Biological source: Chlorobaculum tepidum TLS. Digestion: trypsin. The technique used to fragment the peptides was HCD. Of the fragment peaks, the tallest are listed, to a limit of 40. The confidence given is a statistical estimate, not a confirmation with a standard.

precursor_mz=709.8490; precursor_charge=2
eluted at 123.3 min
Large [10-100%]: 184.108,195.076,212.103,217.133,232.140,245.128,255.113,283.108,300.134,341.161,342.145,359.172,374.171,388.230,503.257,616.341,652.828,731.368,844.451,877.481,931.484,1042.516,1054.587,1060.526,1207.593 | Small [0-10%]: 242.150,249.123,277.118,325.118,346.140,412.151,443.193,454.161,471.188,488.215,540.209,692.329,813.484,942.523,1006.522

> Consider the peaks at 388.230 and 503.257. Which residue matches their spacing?
Gap of 115.027 observed, consistent with residue mass 115.027 for aspartate (D).

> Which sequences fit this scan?
* NPFESIDIDGVGR, probability 99%

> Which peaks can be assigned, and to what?
a2 = 184.108 | b2-NH3 = 195.076 | b2 = 212.103 | PF-CO internal = 217.133 | y2 = 232.140 | PF internal = 245.128 | FE-CO internal = 249.123 | FE internal = 277.118 | b3-H2O = 341.161 | b3-NH3 = 342.145 | b3 = 359.172 | PFE internal = 374.171 | y4 = 388.230 | b4-NH3 = 471.188 | b4 = 488.215 | y5 = 503.257 | y6 = 616.341 | y12 2+ = 652.828 | y7 = 731.368 | y8 = 844.451 | y9 = 931.484 | y10-H2O = 1042.516 | y10 = 1060.526 | y11 = 1207.593

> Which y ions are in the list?
y2, y4, y5, y6, y7, y8, y9, y10, y11 and y12.

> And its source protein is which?
Pyruvate, phosphate dikinase (ppd, Q8KBV0), residues 841 to 853.

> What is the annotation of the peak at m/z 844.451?
m/z 844.451 corresponds to y8, i.e. the last 8 residues (IDIDGVGR), charge 1+.

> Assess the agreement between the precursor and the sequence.
Compared with the calculated m/z (709.8492), the error amounts to -0.2 ppm.